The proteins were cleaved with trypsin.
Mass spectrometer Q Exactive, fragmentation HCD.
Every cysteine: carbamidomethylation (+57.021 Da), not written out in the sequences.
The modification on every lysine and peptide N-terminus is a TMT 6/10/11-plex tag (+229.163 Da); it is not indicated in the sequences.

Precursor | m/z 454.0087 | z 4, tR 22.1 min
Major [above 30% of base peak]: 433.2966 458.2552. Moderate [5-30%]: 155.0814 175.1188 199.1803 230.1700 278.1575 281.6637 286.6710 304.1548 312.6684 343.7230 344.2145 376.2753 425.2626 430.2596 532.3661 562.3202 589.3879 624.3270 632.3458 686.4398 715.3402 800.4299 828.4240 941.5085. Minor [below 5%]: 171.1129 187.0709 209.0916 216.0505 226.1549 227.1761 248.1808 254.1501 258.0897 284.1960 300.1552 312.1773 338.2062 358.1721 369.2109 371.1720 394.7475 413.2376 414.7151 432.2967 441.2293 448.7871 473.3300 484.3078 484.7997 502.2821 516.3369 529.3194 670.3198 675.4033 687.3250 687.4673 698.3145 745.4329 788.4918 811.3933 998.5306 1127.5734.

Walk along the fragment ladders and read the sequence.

Taking the precursor at m/z 454.0087 with its charge of 4+, we get a neutral mass of 1812.006 Da.

y series (read from the C-terminus; start 19.018, water plus a proton):
y1 376.2753: +357.2575 = K(+229.16)
y2 433.2966: +57.0213 = G
y3 532.3661: +99.0695 = V
y4 589.3879: +57.0218 = G
y5 686.4398: +97.0519 = P
Interval from the last y ion to the full peptide (MH+): 1126.57 = a gap of unknown composition

b series, reading in from the N-terminus, initial value a proton (1.007):
b1 344.2145: +343.2072 = N with the terminal +229.16
b2 458.2552: +114.0407 = N
b4 715.3402: +257.0850 = a gap that could be C(+57.02) + P, or E + Q
b5 828.4240: +113.0838 = L/I
b6 941.5085: +113.0845 = L/I
b7 998.5306: +57.0221 = G
b8 1127.5734: +129.0428 = E

Reading, N- to C-terminus: NN(257.0850 Da)LLGEPGVGK (unresolved stretches are given as masses). Leu and Ile weigh the same, so both are written L.

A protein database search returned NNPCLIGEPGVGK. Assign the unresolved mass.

PC[Carbamidomethyl] accounts for the 257.0850 gap (calc. 257.083).
Peptide mass: 1811.997 Da (calculated).

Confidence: 90%
Peak identities: 376.2753 = y_1, 433.2966 = y_2, 532.3661 = y_3, 589.3879 = y_4, 686.4398 = y_5, 343.7230 = y_5^2+, 344.2145 = b_1, 458.2552 = b_2, 715.3402 = b_4, 828.4240 = b_5, 941.5085 = b_6, 998.5306 = b_7, 1127.5734 = b_8, 441.2293 = b_2-17, 698.3145 = b_4-17, 811.3933 = b_5-17, 430.2596 = a_2, 800.4299 = a_5, 155.0814 = internal PG, 171.1129 = internal IG, 187.0709 = internal GE, 199.1803 = internal LI-28, 227.1761 = internal LI, 254.1501 = internal PGV, 258.0897 = internal PC, 284.1960 = internal LIG, 300.1552 = internal IGE, 371.1720 = internal PCL, 413.2376 = internal LIGE, 670.3198 = internal PCLIGE, 230.1700 = whole tag